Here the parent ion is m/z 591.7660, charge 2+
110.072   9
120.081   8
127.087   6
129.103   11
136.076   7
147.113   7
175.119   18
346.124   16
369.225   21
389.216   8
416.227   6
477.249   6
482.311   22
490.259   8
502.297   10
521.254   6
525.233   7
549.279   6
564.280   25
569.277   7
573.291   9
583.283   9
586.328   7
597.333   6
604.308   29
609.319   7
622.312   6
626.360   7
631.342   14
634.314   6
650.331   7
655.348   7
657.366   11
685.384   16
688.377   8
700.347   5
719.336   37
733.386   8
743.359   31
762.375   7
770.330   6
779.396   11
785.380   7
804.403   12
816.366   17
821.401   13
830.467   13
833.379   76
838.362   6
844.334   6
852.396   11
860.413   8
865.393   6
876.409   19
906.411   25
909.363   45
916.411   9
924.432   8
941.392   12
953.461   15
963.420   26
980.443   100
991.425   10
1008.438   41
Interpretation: AMFNDNSEVR - almost certain
Mods: none; Calculated monoisotopic mass: 1181.5135 Da; Precursor error: +3.3 ppm; Explained intensity: 32%; Source protein: 60S ribosomal protein L7a (BN1205_073140, B9PKF7); Residues: 231-240; Taxon: Toxoplasma gondii
Peak identities: 980.44 -> y8 | 833.38 -> y7 | 719.34 -> y6 | 604.31 -> y5 | 963.42 -> y8-NH3 | 175.12 -> y1 | 120.08 -> imm(F) | 490.26 -> y4

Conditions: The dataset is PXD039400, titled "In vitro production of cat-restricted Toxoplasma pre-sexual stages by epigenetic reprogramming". The study's record names Homo sapiens and Toxoplasma gondii RH. Experimental condition: strain: RH AP2XII-1 mAID / AP2XI-2 mAID; material: infected human foreskin fibroblast cells; genotype: AP2XII-1 and AP2XI-2 conditional double knockdown (auxin-inducible degron); treatment: indole-3-acetic acid (AP2 depletion); time: 48 h; medium: DMEM with 10% fetal bovine serum. Enzymatic digestion was performed using trypsin. Tandem mass spectra were obtained on Q Exactive HF.